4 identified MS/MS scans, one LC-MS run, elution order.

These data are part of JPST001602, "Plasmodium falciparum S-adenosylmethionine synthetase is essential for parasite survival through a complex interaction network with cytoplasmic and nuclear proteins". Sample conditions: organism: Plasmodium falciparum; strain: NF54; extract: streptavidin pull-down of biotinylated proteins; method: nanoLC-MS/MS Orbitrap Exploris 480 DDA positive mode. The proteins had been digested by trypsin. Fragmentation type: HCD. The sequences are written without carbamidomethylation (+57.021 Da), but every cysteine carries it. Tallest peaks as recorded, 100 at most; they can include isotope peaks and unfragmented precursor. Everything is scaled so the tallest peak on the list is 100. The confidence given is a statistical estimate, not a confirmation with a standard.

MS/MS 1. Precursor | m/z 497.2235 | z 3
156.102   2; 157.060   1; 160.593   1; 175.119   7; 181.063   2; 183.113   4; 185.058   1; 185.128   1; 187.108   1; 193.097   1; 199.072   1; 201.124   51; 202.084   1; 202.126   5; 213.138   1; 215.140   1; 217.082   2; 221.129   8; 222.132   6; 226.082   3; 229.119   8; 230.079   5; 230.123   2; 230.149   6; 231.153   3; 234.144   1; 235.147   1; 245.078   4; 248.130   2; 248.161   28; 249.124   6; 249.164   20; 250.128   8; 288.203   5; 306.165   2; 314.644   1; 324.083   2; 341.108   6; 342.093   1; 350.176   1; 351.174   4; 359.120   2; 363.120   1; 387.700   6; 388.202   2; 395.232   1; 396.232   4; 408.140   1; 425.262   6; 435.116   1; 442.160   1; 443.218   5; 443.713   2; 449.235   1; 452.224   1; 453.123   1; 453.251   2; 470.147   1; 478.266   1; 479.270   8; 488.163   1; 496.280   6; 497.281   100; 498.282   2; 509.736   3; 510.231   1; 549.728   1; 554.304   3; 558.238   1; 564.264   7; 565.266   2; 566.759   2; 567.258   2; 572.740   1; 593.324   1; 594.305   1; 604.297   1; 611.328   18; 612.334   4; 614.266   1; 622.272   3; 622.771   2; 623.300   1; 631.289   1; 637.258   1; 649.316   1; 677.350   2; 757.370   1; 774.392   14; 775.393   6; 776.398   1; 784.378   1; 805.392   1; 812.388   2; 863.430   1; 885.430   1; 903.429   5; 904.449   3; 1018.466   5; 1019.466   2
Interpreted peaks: 175.119 -> y1 +R | 288.203 -> y2 +I | 425.262 -> y3 +H | 213.138 -> y3 2+ | 554.304 -> y4 +E | 611.328 -> y5 +G | 306.165 -> y5 2+ | 774.392 -> y6 +Y | 387.700 -> y6 2+ | 903.429 -> y7 +E | 452.224 -> y7 2+ | 1018.466 -> y8 +D | 509.736 -> y8 2+ | 566.759 -> y9 2+ +N | 631.289 -> y10 2+ +E | 229.119 -> b2 +DL | 593.324 -> y5-H2O | 594.305 -> y5-NH3 | 757.370 -> y6-NH3 | 885.430 -> y7-H2O | 443.218 -> y7-H2O 2+ | 443.713 -> y7-NH3 2+ | 558.238 -> y9-NH3 2+ | 622.272 -> y10-H2O 2+ | 201.124 -> a2 | 202.084 -> internal ND-CO | 217.082 -> internal DE-CO | 230.079 -> internal ND | 245.078 -> internal DE | 341.108 -> internal END-H2O | 359.120 -> internal END | 408.140 -> internal DEY | 488.163 -> internal ENDE | 202.126 -> a2 isotope | 230.123 -> b2 isotope | 388.202 -> y6 2+ isotope | 567.258 -> y9 2+ isotope | 612.334 -> y5 isotope | 622.771 -> y10-H2O 2+ isotope | 775.393 -> y6 isotope | 776.398 -> y6 2nd isotope | 1019.466 -> y8 isotope
Best match: DLENDEYGEHIR
Certainty: near certain, 99%

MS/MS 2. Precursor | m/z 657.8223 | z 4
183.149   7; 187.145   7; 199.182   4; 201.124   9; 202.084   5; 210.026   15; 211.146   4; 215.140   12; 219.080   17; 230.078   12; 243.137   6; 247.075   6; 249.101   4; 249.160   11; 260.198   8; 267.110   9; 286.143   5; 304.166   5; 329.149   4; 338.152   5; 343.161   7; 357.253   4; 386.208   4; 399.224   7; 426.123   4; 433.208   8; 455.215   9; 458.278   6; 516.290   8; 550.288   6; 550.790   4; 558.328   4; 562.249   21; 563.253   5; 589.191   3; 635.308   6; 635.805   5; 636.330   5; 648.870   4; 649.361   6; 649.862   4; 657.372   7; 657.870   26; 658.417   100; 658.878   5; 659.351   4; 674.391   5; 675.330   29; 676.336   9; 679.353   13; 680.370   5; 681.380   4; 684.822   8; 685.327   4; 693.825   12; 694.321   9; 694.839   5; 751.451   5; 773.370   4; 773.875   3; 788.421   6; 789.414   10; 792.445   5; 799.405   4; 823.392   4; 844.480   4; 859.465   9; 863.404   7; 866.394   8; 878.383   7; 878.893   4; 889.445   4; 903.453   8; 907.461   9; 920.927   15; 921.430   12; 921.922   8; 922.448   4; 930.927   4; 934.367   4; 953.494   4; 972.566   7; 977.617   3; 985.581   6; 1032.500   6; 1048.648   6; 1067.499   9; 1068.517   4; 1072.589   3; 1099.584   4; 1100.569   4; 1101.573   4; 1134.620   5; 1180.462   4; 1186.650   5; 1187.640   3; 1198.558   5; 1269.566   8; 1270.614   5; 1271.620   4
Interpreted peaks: 304.166 -> y2 +ER | 433.208 -> y3 +E | 562.249 -> y4 +E | 675.330 -> y5 +I | 788.421 -> y6 +I | 903.453 -> y7 +D | 1032.500 -> y8 +E | 386.208 -> b3 +KQE | 693.825 -> b12 2+ | 863.404 -> b15 2+ +PLE | 920.927 -> b16 2+ +D | 684.822 -> b12-H2O 2+ | 455.215 -> internal PLED | 563.253 -> y4 isotope | 676.336 -> y5 isotope | 685.327 -> b12-H2O 2+ isotope | 694.321 -> b12 2+ isotope | 921.430 -> b16 2+ isotope
Best match: KQEPTEAEKDETPLEDIIEEER
Certainty: near certain, 99%

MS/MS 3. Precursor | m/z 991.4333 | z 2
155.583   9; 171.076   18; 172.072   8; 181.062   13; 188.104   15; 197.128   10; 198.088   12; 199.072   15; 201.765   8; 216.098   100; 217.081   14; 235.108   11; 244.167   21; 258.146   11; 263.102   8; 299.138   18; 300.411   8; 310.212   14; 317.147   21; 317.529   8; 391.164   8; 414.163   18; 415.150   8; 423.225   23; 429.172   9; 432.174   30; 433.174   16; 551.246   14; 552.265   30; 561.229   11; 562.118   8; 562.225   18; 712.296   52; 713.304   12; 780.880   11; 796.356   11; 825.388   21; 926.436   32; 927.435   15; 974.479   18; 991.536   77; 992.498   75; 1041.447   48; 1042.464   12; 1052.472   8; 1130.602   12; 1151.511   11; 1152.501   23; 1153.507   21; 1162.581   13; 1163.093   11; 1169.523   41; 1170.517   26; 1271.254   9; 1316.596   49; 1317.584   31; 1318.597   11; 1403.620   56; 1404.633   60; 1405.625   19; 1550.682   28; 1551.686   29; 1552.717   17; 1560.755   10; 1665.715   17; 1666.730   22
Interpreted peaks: 423.225 -> y3 +FEK | 552.265 -> y4 +E | 712.296 -> y5 +C | 825.388 -> y6 +L | 926.436 -> y7 +T | 1041.447 -> y8 +D | 1169.523 -> y9 +Q | 1316.596 -> y10 +F | 1403.620 -> y11 +S | 1550.682 -> y12 +F | 1665.715 -> y13 +D | 216.098 -> b2 +TN | 317.147 -> b3 +T | 432.174 -> b4 +D | 258.146 -> y2-H2O | 1151.511 -> y9-H2O | 1152.501 -> y9-NH3 | 198.088 -> b2-H2O | 199.072 -> b2-NH3 | 299.138 -> b3-H2O | 414.163 -> b4-H2O | 415.150 -> b4-NH3 | 561.229 -> b5-H2O | 562.225 -> b5-NH3 | 188.104 -> a2 | 217.081 -> internal TD | 235.108 -> internal FS | 263.102 -> internal DF | 391.164 -> internal FQD | 433.174 -> b4 isotope | 713.304 -> y5 isotope | 927.435 -> y7 isotope | 1153.507 -> y9-NH3 isotope | 1170.517 -> y9 isotope | 1404.633 -> y11 isotope | 1405.625 -> y11 2nd isotope | 1551.686 -> y12 isotope | 1666.730 -> y13 isotope
Best match: TNTDFSFQDTLCEFEK
Certainty: near certain, 99%

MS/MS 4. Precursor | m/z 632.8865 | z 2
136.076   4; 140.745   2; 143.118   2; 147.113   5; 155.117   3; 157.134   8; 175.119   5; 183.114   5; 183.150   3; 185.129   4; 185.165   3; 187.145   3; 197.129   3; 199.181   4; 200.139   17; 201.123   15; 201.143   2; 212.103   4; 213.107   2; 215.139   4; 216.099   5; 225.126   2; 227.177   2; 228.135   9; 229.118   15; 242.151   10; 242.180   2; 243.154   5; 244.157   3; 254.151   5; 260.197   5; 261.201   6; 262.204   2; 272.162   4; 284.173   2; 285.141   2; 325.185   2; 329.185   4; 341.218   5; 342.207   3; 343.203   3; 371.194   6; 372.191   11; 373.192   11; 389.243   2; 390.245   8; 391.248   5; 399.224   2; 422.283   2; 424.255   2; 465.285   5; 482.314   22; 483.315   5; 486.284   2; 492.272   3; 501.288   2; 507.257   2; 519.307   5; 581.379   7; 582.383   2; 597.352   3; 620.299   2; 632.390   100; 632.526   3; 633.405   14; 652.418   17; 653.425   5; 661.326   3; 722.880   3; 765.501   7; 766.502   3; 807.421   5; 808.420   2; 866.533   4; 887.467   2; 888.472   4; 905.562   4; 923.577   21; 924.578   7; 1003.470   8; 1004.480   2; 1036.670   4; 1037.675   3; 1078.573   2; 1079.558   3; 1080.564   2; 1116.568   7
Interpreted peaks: 175.119 -> y1 +R | 482.314 -> y4 +PPL | 581.379 -> y5 +V | 652.418 -> y6 +A | 765.501 -> y7 +I | 866.533 -> y8 +T | 923.577 -> y9 +G | 1036.670 -> y10 +I | 229.118 -> b2 +DL | 342.207 -> b3 +I | 399.224 -> b4 +G | 465.285 -> y4-NH3 | 905.562 -> y9-H2O | 201.123 -> a2 | 254.151 -> internal IGT-H2O | 272.162 -> internal IGT | 483.315 -> y4 isotope | 582.383 -> y5 isotope | 653.425 -> y6 isotope | 766.502 -> y7 isotope | 924.578 -> y9 isotope | 1037.675 -> y10 isotope
Best match: DLIGTIAVPPLR
Certainty: near certain, 99%